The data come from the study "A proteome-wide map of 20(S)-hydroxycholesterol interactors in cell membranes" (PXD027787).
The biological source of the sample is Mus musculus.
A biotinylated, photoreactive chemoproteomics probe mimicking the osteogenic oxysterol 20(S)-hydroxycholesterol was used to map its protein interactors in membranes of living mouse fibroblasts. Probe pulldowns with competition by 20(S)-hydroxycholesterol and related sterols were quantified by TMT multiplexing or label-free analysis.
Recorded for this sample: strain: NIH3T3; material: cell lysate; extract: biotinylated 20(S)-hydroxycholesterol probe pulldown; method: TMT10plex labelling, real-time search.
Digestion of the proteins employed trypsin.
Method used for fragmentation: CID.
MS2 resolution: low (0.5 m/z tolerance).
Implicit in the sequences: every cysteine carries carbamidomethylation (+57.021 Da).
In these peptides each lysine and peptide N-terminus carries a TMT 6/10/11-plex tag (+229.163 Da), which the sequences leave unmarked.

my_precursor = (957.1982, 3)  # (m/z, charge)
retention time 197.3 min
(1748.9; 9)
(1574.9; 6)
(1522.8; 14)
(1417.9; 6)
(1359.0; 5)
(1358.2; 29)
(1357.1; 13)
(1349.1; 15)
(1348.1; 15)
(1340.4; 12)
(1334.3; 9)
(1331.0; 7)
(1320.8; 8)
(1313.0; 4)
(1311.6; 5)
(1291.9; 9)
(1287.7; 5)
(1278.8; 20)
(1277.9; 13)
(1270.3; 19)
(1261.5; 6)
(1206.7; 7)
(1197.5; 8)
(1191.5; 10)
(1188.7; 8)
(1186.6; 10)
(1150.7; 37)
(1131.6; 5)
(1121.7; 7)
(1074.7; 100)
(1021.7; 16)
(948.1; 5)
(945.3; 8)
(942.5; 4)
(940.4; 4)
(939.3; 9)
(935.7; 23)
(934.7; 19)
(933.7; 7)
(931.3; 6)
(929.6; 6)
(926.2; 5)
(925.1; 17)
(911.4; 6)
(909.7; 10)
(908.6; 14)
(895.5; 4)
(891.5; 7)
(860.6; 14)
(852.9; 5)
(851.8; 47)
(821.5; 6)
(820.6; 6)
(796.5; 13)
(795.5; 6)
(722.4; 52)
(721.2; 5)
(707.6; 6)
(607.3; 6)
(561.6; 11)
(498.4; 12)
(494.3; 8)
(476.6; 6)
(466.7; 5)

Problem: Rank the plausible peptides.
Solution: TYLDWLEQPFPEAVPSLRPLLR
Conf.: confident, 99%

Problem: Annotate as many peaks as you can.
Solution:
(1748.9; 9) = b12
(1574.9; 6) = unassigned
(1522.8; 14) = b10
(1417.9; 6) = unassigned
(1359.0; 5) = unassigned
(1358.2; 29) = unassigned
(1357.1; 13) = unassigned
(1349.1; 15) = unassigned
(1348.1; 15) = unassigned
(1340.4; 12) = unassigned
(1334.3; 9) = unassigned
(1331.0; 7) = y12-NH3
(1320.8; 8) = unassigned
(1313.0; 4) = unassigned
(1311.6; 5) = unassigned
(1291.9; 9) = b20^2+
(1287.7; 5) = unassigned
(1278.8; 20) = b8
(1277.9; 13) = unassigned
(1270.3; 19) = y21^2+
(1261.5; 6) = unassigned
(1206.7; 7) = unassigned
(1197.5; 8) = unassigned
(1191.5; 10) = unassigned
(1188.7; 8) = y20^2+
(1186.6; 10) = b18^2+
(1150.7; 37) = b7
(1131.6; 5) = unassigned
(1121.7; 7) = y10
(1074.7; 100) = y18^2+
(1021.7; 16) = b6
(948.1; 5) = unassigned
(945.3; 8) = unassigned
(942.5; 4) = unassigned
(940.4; 4) = unassigned
(939.3; 9) = unassigned
(935.7; 23) = unassigned
(934.7; 19) = y8-NH3
(933.7; 7) = y8-H2O
(931.3; 6) = unassigned
(929.6; 6) = unassigned
(926.2; 5) = unassigned
(925.1; 17) = y16^2+
(911.4; 6) = unassigned
(909.7; 10) = b5 isotope
(908.6; 14) = b5
(895.5; 4) = unassigned
(891.5; 7) = unassigned
(860.6; 14) = y15^2+
(852.9; 5) = unassigned
(851.8; 47) = y15-H2O^2+
(821.5; 6) = unassigned
(820.6; 6) = unassigned
(796.5; 13) = y14^2+
(795.5; 6) = unassigned
(722.4; 52) = b4
(721.2; 5) = unassigned
(707.6; 6) = unassigned
(607.3; 6) = b3
(561.6; 11) = y10^2+
(498.4; 12) = y4
(494.3; 8) = b2
(476.6; 6) = y8^2+
(466.7; 5) = unassigned